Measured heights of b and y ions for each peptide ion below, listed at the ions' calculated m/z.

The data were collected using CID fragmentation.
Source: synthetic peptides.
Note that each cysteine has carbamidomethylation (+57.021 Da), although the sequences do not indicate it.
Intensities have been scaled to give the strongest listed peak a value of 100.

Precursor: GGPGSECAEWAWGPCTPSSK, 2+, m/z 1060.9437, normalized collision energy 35
418.230 <16> (y4)
519.277 <4> (y5)
645.230 <3> (b7)
679.308 <2> (y6)
716.267 <4> (b8)
776.361 <32> (y7)
833.382 <100> (y8)
845.309 <10> (b9)
926.885 <1> (y16(2+))
955.396 <4> (y17(2+))
1003.922 <21> (y18(2+))
1019.461 <61> (y9)
1031.389 <20> (b10)
1032.433 <10> (y19(2+))
1090.499 <37> (y10)
1102.426 <19> (b11)
1276.578 <31> (y11)
1288.505 <41> (b12)
1345.527 <15> (b13)
1405.620 <12> (y12)
1442.579 <1> (b14)
1476.658 <6> (y13)
1602.610 <4> (b15)
1636.688 <9> (y14)
1703.658 <17> (b16)
1765.731 <2> (y15)
1974.775 <2> (b19)

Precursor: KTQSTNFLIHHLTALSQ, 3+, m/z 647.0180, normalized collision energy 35
234.108 <8> (y2)
347.193 <1> (y3)
418.230 <2> (y4)
510.285 <1> (y9(2+))
517.287 <2> (b9(2+))
519.277 <3> (y5)
546.288 <3> (b5)
566.827 <3> (y10(2+))
585.817 <5> (b10(2+))
632.361 <6> (y6)
640.362 <1> (y11(2+))
654.346 <2> (b11(2+))
697.383 <1> (y12(2+))
710.888 <7> (b12(2+))
761.412 <13> (b13(2+))
791.423 <3> (y14(2+))
796.931 <25> (b14(2+))
807.400 <2> (b7)
853.473 <93> (b15(2+))
855.452 <4> (y15(2+))
896.989 <100> (b16(2+))
905.976 <11> (y16(2+))
906.479 <13> (y8)
920.484 <2> (b8)
1033.568 <2> (b9)

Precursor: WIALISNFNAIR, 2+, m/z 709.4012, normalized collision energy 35
288.203 <7> (y2)
300.171 <22> (b2)
359.240 <5> (y3)
367.701 <2> (y6(2+))
371.208 <31> (b3)
411.217 <5> (y7(2+))
467.759 <7> (y8(2+))
473.283 <11> (y4)
484.292 <42> (b4)
524.301 <4> (y9(2+))
559.819 <13> (y10(2+))
597.376 <45> (b5)
616.362 <5> (y11(2+))
620.352 <11> (y5)
684.408 <24> (b6)
734.394 <56> (y6)
798.451 <4> (b7)
821.426 <100> (y7)
934.510 <56> (y8)
945.519 <7> (b8)
1047.595 <24> (y9)
1059.562 <4> (b9)
1118.632 <55> (y10)
1130.599 <4> (b10)
1243.683 <7> (b11)

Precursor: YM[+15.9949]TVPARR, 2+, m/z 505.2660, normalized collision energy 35
175.119 <32> (y1)
250.159 <11> (y4(2+))
299.693 <12> (y5(2+))
311.106 <19> (b2)
331.220 <3> (y2)
350.217 <20> (y6(2+))
402.257 <5> (y3)
412.154 <16> (b3)
418.210 <1> (b7(2+))
423.734 <9> (y7(2+))
499.310 <100> (y4)
511.222 <2> (b4)
598.378 <10> (y5)
608.275 <2> (b5)
699.426 <22> (y6)
835.413 <29> (b7)

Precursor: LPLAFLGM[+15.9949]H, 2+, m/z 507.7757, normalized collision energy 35
156.077 <4> (y1)
211.144 <15> (b2)
303.112 <1> (y2)
310.647 <1> (y5(2+))
324.228 <7> (b3)
360.134 <17> (y3)
395.265 <14> (b4)
402.707 <7> (y7(2+))
451.234 <100> (y8(2+))
473.218 <16> (y4)
542.334 <10> (b5)
620.286 <34> (y5)
655.418 <11> (b6)
691.323 <29> (y6)
712.439 <2> (b7)
804.407 <25> (y7)
859.475 <6> (b8)
901.460 <4> (y8)

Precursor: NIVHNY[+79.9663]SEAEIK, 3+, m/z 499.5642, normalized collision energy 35
228.134 <7> (b2)
260.197 <2> (y2)
411.171 <3> (b6(2+))
454.687 <2> (b7(2+))
460.277 <4> (y4)
464.262 <1> (b4)
585.745 <3> (y9(2+))
589.319 <3> (y5)
619.248 <2> (b10(2+))
635.279 <100> (y10(2+))
676.351 <3> (y6)
691.821 <3> (y11(2+))